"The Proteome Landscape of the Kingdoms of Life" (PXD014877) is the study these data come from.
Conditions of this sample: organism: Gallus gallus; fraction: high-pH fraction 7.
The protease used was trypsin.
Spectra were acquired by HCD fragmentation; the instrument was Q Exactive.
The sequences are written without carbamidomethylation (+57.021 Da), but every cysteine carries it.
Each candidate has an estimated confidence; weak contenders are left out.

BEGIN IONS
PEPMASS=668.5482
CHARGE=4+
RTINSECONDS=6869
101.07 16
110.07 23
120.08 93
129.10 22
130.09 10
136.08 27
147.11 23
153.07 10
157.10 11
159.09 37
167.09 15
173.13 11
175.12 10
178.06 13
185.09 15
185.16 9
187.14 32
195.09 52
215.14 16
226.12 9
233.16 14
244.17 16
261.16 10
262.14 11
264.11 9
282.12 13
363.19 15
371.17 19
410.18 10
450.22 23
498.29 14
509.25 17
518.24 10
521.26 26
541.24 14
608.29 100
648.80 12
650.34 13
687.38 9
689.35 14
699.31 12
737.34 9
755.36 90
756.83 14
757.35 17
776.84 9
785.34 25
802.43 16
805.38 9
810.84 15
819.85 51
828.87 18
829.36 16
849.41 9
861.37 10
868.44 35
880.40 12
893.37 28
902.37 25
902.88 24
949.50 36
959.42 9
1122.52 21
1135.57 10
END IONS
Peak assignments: 147.11 y1 +K | 262.14 y2 +D | 363.19 y3 +T | 450.22 y4 +S | 521.26 y5 +A | 608.29 y6 +S | 755.36 y7 +F | 868.44 y8 +L | 195.09 b2 +GH | 282.12 b3 +S | 410.18 b5 +GA | 509.25 b6 +V | 648.80 b12 2+ | 699.31 b13 2+ +T | 756.83 b14 2+ +D | 785.34 b15 2+ +G | 828.87 b16 2+ +S | 902.37 b17 2+ +M[Oxidation] | 129.10 y1-H2O | 130.09 y1-NH3 | 737.34 y7-H2O | 264.11 b3-H2O | 776.84 b15-NH3 2+ | 819.85 b16-H2O 2+ | 893.37 b17-H2O 2+ | 167.09 a2 | 233.16 internal LF-CO | 261.16 internal LF | 110.07 H immonium | 120.08 F immonium | 136.08 Y immonium
Proposed peptides:
#1 GHSGAVMELHYNTDGSM[Oxidation]LFSASTDK 0.98
PTMs: oxidation on M17
Formula: C112H171N31O41S2
Theoretical neutral mass: 2670.1690 Da
Cleavages seen: 17 of 24
Precursor neutral mass: 2670.164 Da
Order not fixed by the main ion series: G1-H2, G4-A5, M7-N12